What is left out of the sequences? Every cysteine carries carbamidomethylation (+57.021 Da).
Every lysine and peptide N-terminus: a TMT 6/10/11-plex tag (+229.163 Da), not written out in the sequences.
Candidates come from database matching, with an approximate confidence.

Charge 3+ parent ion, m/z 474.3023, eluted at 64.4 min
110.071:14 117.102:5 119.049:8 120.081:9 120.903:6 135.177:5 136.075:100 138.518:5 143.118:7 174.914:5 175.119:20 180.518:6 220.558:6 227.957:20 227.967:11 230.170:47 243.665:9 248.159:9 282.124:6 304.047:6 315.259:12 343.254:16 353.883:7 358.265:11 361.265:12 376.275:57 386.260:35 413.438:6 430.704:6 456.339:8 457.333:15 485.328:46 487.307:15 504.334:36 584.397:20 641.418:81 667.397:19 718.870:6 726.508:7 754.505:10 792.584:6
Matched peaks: {"y1 +K": 376.275, "y2 +Q": 504.334, "y3 +Y": 667.397, "b2 +GV": 386.260, "b3 +V": 485.328, "b4 +V": 584.397, "b5 +G": 641.418, "b6 +L": 754.505, "y2-NH3": 487.307, "a2": 358.265, "a3": 457.333, "a6": 726.508, "immonium Y": 136.075, "tag ion": 230.170}
Sequence: GVVVGLYQK
Probability correct: 99%
Runners-up: none
Modified residues: only the fixed ones; Calculated monoisotopic mass: 1419.8855 Da; Precursor mass error: -0.3 ppm; Share of listed intensity explained: 68%; Protein: Cytosol aminopeptidase (S-Lap7, Q500X4); Protein's organism: Drosophila melanogaster

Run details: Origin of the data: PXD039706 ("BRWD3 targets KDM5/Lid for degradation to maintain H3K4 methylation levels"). The sample was taken from Drosophila melanogaster. The protein sample was treated with trypsin for digestion. The fragmentation method was HCD, and the measurements were made on Orbitrap Fusion.